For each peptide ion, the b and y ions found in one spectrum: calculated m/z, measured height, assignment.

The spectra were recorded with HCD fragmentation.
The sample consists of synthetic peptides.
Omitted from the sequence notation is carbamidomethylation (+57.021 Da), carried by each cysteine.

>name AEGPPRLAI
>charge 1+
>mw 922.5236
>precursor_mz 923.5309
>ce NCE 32
      m/z Rel. Int.       ion
-----------------------------
  852.494      0.01        y8
  792.436      0.04        b8
  723.451      1.00        y7
  721.399      0.04        b7
  666.430      0.07        y6
  608.315      0.11        b6
  569.377      0.02        y5
  452.214      0.01        b5
  355.161      0.02        b4
  258.108      0.03        b3
END

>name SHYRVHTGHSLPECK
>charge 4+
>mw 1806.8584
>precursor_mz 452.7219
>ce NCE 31
      m/z Rel. Int.       ion
-----------------------------
  938.459      0.14        b8
  881.438      0.02        b7
  780.390      0.07        b6
  733.355      0.04        y6
  646.323      0.04        y5
  643.331      0.04        b5
  638.321      0.04     b11++
  581.779      0.25     b10++
  574.283      0.04    y14+++
  544.263      0.04        b4
  538.263      0.39      b9++
  533.239      1.00        y4
  528.596      0.11    y13+++
  469.733      0.17      b8++
  441.222      0.02      b7++
  436.186      0.13        y3
  390.699      0.04      b6++
  388.188      0.23    b10+++
  359.178      0.22     b9+++
  307.143      0.63        y2
  272.635      0.02      b4++
  267.123      0.26      y4++
  225.098      0.32        b2
  147.113      0.09        y1
END

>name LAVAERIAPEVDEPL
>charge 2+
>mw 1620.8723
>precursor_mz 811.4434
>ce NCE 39
      m/z Rel. Int.       ion
-----------------------------
 1437.758      0.01       y13
 1393.732      0.06       b13
 1338.690      0.01       y12
 1267.653      0.01       y11
 1264.690      0.35       b12
 1149.663      0.02       b11
 1138.610      0.01       y10
 1050.594      0.13       b10
  982.509      0.01        y9
  921.552      0.01        b9
  824.499      0.11        b8
  798.388      0.01        y7
  753.462      0.05        b7
  640.378      0.16        b6
  484.277      0.02        b5
  461.279      0.01      b9++
  358.197      0.01        y3
  355.234      0.02        b4
  284.197      0.04        b3
  229.155      1.00        y2
  185.128      0.09        b2
  132.102      0.04        y1
END

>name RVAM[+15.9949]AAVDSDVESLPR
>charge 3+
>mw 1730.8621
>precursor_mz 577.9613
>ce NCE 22
      m/z Rel. Int.       ion
-----------------------------
 1347.621      0.01       b13
 1260.589      0.01       b12
 1187.590      0.01       y11
 1131.546      0.03       b11
 1116.553      0.08       y10
 1032.478      0.32       b10
 1017.485      0.25        y9
  917.451      0.04        b9
  902.458      0.14        y8
  830.419      0.11        b8
  815.426      0.15        y7
  779.383      0.01     b15++
  730.856      0.01     b14++
  715.392      0.31        b7
  700.399      0.26        y6
  674.314      0.06     b13++
  630.798      0.11     b12++
  616.324      0.59        b6
  601.330      1.00        y5
  594.299      0.01     y11++
  566.277      0.22     b11++
  558.780      0.07     y10++
  545.286      0.27        b5
  516.743      0.38     b10++
  509.246      0.05      y9++
  474.249      0.07        b4
  472.288      0.51        y4
  459.229      0.14      b9++
  451.733      0.05      y8++
  415.713      0.14      b8++
  408.217      0.02      y7++
  385.256      0.14        y3
  358.200      0.23      b7++
  350.703      0.11      y6++
  327.214      0.02        b3
  308.665      0.47      b6++
  301.169      0.03      y5++
  273.147      0.14      b5++
  272.172      0.40        y2
  256.177      0.01        b2
  237.628      0.03      b4++
  236.648      0.01      y4++
  175.119      0.03        y1
END

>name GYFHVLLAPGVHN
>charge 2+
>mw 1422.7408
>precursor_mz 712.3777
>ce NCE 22
      m/z Rel. Int.       ion
-----------------------------
 1154.636      0.16       b11
 1056.595      0.07       y10
  919.536      0.26        y9
  901.493      0.57        b8
  830.456      0.48        b7
  820.468      0.76        y8
  717.372      0.43        b6
  707.383      0.40        y7
  683.867      0.06     y12++
  646.351      0.82     b12++
  604.288      0.84        b5
  602.335      0.26     y11++
  594.299      0.65        y6
  528.801      0.52     y10++
  523.262      1.00        y5
  505.219      0.34        b4
  426.210      0.03        y4
  369.188      0.02        y3
  368.160      0.02        b3
  270.120      0.39        y2
  221.092      0.03        b2
  133.061      0.10        y1
END

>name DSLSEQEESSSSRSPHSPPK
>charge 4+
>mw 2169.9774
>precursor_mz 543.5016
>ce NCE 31
      m/z Rel. Int.       ion
-----------------------------
  928.424      0.22     y17++
  884.908      0.27     y16++
  820.387      0.79     y15++
  756.358      1.00     y14++
  691.837      0.75     y13++
  656.980      0.28    y18+++
  627.315      0.93     y12++
  619.285      1.00    y17+++
  590.275      0.09    y16+++
  583.799      0.30     y11++
  547.261      0.32    y15+++
  504.574      0.09    y14+++
  428.250      0.11        y4
  418.546      0.08    y12+++
  403.182      0.09        b4
  389.535      0.06    y11+++
  341.218      0.37        y3
  316.150      0.12        b3
  244.166      0.35        y2
  203.066      0.48        b2
  147.113      0.37        y1
END

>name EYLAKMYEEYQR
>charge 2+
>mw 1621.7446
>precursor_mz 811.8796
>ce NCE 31
      m/z Rel. Int.       ion
-----------------------------
 1330.646      0.12       y10
 1217.562      0.36        y9
 1146.525      0.32        y8
 1018.430      0.86        y7
  887.389      1.00        y6
  724.326      0.19        y5
  595.283      0.13        y4
  573.766      0.14      y8++
  466.241      0.19        y3
  406.197      0.12        b3
  293.113      0.41        b2
  175.119      0.35        y1
END

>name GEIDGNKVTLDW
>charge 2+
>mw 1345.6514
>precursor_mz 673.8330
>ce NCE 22
      m/z Rel. Int.       ion
-----------------------------
 1160.595      0.14       y10
 1142.569      0.96       b11
 1047.510      0.56        y9
 1027.542      0.78       b10
  932.484      0.29        y8
  914.458      0.30        b9
  875.462      0.05        y7
  813.410      0.37        b8
  761.419      0.07        y6
  714.342      0.06        b7
  645.322      0.02     y11++
  633.324      0.06        y5
  586.247      0.05        b6
  580.801      0.30     y10++
  571.788      0.34     b11++
  534.256      0.14        y4
  514.275      0.03     b10++
  472.204      0.02        b5
  457.733      0.02      b9++
  433.208      0.16        y3
  415.182      0.09        b4
  320.124      1.00        y2
  300.155      0.14        b3
  205.097      0.68        y1
  187.071      0.24        b2
END

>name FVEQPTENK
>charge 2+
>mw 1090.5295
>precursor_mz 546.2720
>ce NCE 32
      m/z Rel. Int.       ion
-----------------------------
  944.468      0.12        y8
  845.400      0.61        y7
  831.388      0.01        b7
  716.357      0.07        y6
  601.298      0.01        b5
  588.299      1.00        y5
  504.245      0.03        b4
  491.246      0.06        y4
  472.738      0.02      y8++
  390.198      0.06        y3
  376.187      0.11        b3
  358.682      0.01      y6++
  294.653      0.08      y5++
  261.156      0.17        y2
  247.144      0.48        b2
  147.113      0.09        y1
END

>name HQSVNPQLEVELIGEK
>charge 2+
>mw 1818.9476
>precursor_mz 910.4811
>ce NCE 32
      m/z Rel. Int.       ion
-----------------------------
 1682.896      0.02       y15
 1673.849      0.02       b15
 1554.837      0.25       y14
 1544.807      0.01       b14
 1487.785      0.08       b13
 1467.805      0.07       y13
 1374.701      0.11       b12
 1368.737      0.16       y12
 1261.617      0.16       b11
 1254.694      0.48       y11
 1157.641      0.03       y10
 1132.575      0.08       b10
 1033.506      0.14        b9
 1029.583      0.09        y9
  916.499      0.13        y8
  904.464      0.10        b8
  841.952      0.03     y15++
  791.379      0.11        b7
  787.456      0.13        y7
  688.388      0.18        y6
  687.854      0.02     b12++
  663.321      0.02        b6
  631.312      0.09     b11++
  627.851      0.06     y11++
  566.791      0.10     b10++
  566.268      0.55        b5
  559.345      0.18        y5
  517.257      0.16      b9++
  452.735      0.09      b8++
  452.225      0.17        b4
  446.261      0.29        y4
  353.157      0.20        b3
  333.177      0.56        y3
  276.155      0.08        y2
  266.125      1.00        b2
  147.113      0.17        y1
END

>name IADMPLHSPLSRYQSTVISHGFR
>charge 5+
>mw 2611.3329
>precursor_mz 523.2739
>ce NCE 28
      m/z Rel. Int.       ion
-----------------------------
  948.985      0.08     b17++
  917.982      0.14     y16++
  874.466      0.22     y15++
  771.736      0.14    y20+++
  728.055      0.91    y19+++
  716.384      0.31        y6
  695.704      0.10    y18+++
  658.010      0.54    y17+++
  641.333      0.07        b6
  603.300      1.00        y5
  583.313      0.60    y15+++
  566.287      0.07    b15+++
  516.268      0.35        y4
  502.270      0.15      y9++
  433.215      0.05      b8++
  379.209      0.46        y3
  358.696      0.21      y6++
  322.187      0.09        y2
  302.154      0.39      y5++
  300.155      0.23        b3
  258.638      0.21      y4++
  185.128      0.83        b2
  175.119      0.13        y1
END